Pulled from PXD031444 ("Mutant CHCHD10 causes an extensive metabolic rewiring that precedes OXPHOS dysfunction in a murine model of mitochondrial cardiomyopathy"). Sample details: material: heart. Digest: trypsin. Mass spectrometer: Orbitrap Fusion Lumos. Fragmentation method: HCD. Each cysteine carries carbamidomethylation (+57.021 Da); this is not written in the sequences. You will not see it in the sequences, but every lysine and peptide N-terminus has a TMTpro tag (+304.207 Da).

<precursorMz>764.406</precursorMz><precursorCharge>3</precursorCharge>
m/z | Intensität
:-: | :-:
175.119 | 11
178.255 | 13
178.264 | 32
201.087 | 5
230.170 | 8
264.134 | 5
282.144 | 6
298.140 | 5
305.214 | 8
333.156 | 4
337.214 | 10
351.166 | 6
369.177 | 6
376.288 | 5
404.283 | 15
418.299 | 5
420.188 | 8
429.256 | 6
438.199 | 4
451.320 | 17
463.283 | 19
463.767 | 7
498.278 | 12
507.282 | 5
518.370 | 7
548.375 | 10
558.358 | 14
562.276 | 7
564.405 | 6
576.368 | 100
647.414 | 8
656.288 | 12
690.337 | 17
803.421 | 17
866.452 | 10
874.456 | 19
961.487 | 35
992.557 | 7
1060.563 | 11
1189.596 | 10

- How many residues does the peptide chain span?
  Peptide length = 19 residues.

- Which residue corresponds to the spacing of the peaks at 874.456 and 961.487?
  Observed difference: 87.031. Matching residue: serine (S). Residue mass: 87.032.

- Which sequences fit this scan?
  ASLPPSSSAEVSAIQCNIR
ID confidence: 0.99

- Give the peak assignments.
  175.119 is y1, 201.087 is int AE, 264.134 is int PPS-H2O, 282.144 is int PPS, 305.214 is intact tag, 369.177 is int PPSS, 463.283 is b2, 548.375 is a3, 558.358 is b3-H2O, 562.276 is y4, 576.368 is b3, 690.337 is y5, 803.421 is y6, 874.456 is y7, 961.487 is y8, 1060.563 is y9, 1189.596 is y10